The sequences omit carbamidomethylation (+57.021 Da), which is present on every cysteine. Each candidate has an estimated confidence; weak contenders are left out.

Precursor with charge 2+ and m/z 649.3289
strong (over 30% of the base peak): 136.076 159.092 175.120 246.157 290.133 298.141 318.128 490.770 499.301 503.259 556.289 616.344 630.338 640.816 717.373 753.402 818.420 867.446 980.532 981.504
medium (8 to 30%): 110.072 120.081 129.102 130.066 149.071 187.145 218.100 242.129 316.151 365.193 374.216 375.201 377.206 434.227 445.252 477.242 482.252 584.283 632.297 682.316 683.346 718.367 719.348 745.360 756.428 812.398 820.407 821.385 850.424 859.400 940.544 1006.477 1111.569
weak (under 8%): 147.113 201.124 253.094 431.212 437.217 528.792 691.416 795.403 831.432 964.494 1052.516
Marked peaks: [(175.12, "y1"), (246.16, "y2"), (375.20, "y3"), (503.26, "y4"), (616.34, "y5"), (753.40, "y6"), (377.21, "y6^2+"), (867.45, "y7"), (434.23, "y7^2+"), (980.53, "y8"), (490.77, "y8^2+"), (1111.57, "y9"), (556.29, "y9^2+"), (318.13, "b2"), (431.21, "b3"), (682.32, "b5"), (795.40, "b6"), (850.42, "y7-NH3"), (482.25, "y8-NH3^2+"), (290.13, "a2"), (640.82, "p-NH3^2+"), (365.19, "INH internal"), (110.07, "Imm-H"), (159.09, "Imm-W")]
Putative peptide: WMINHLQEAR (99%)
Molecular formula: C57H88N18O15S | Monoisotopic mass: 1296.6397 Da | Intensity explained: 53% | Cleavages seen: 9 of 9 | Organism: Homo sapiens | Neutral mass: 1296.643 Da | Order not fixed by the main ion series: none

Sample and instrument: Taxonomy: Homo sapiens. The data were collected using HCD fragmentation.